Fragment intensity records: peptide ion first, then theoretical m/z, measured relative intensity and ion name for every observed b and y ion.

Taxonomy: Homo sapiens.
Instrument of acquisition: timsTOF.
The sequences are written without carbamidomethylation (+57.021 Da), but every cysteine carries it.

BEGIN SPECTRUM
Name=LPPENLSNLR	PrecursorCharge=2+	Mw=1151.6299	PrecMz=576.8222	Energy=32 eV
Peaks
402.246 : 42 <y3+>
489.278 : 74 <y4+>
551.282 : 23 <b5+>
602.362 : 45 <y5+>
716.405 : 89 <y6+>
845.448 : 42 <y7+>
865.441 : 66 <b8+>
942.500 : 100 <y8+>
1039.553 : 59 <y9+>
END SPECTRUM

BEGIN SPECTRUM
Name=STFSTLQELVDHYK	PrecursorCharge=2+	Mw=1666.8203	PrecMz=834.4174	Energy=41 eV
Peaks
310.176 : 80 <y2+>
336.155 : 62 <b3+>
423.187 : 38 <b4+>
447.235 : 32 <y3+>
524.235 : 53 <b5+>
562.262 : 100 <y4+>
637.319 : 33 <b6+>
661.330 : 41 <y5+>
765.378 : 20 <b7+>
774.414 : 25 <y6+>
894.420 : 38 <b8+>
903.457 : 46 <y7+>
1007.504 : 19 <b9+>
1031.516 : 53 <y8+>
1144.600 : 33 <y9+>
1245.647 : 37 <y10+>
1332.679 : 26 <y11+>
1358.659 : 22 <b12+>
1479.748 : 40 <y12+>
END SPECTRUM

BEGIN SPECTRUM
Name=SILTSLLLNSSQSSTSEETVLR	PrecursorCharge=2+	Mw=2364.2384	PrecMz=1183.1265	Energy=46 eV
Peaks
288.203 : 62 <y2+>
387.271 : 54 <y3+>
415.255 : 35 <b4+>
488.319 : 96 <y4+>
502.287 : 43 <b5+>
615.371 : 38 <b6+>
617.362 : 100 <y5+>
728.455 : 41 <b7+>
746.404 : 77 <y6+>
833.436 : 84 <y7+>
841.539 : 49 <b8+>
934.484 : 48 <y8+>
955.582 : 54 <b9+>
1021.516 : 88 <y9+>
1042.614 : 53 <b10+>
1108.548 : 76 <y10+>
1236.607 : 36 <y11+>
1257.705 : 69 <b12+>
1323.639 : 96 <y12+>
1344.737 : 38 <b13+>
1410.671 : 37 <y13+>
1431.769 : 24 <b14+>
1524.714 : 36 <y14+>
1532.817 : 37 <b15+>
1637.798 : 29 <y15+>
END SPECTRUM

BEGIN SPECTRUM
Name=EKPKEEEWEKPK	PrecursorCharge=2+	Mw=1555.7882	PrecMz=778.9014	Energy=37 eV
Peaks
244.166 : 100 <y2+>
372.261 : 65 <y3+>
687.382 : 49 <y5+>
870.420 : 31 <b7+>
945.468 : 62 <y7+>
1056.500 : 54 <b8+>
1074.510 : 51 <y8+>
1185.542 : 96 <b9+>
1202.605 : 49 <y9+>
1299.658 : 44 <y10+>
END SPECTRUM

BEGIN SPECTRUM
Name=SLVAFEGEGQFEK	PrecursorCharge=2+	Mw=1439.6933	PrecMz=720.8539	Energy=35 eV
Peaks
201.123 : 16 <b2+>
300.192 : 35 <b3+>
371.229 : 13 <b4+>
423.224 : 45 <y3+>
518.297 : 22 <b5+>
551.282 : 24 <y4+>
608.304 : 11 <y5+>
647.340 : 11 <b6+>
704.361 : 12 <b7+>
737.346 : 36 <y6+>
794.368 : 100 <y7+>
833.404 : 50 <b8+>
890.425 : 15 <b9+>
923.411 : 55 <y8+>
1070.479 : 40 <y9+>
1141.516 : 26 <y10+>
1165.552 : 13 <b11+>
1240.584 : 25 <y11+>
END SPECTRUM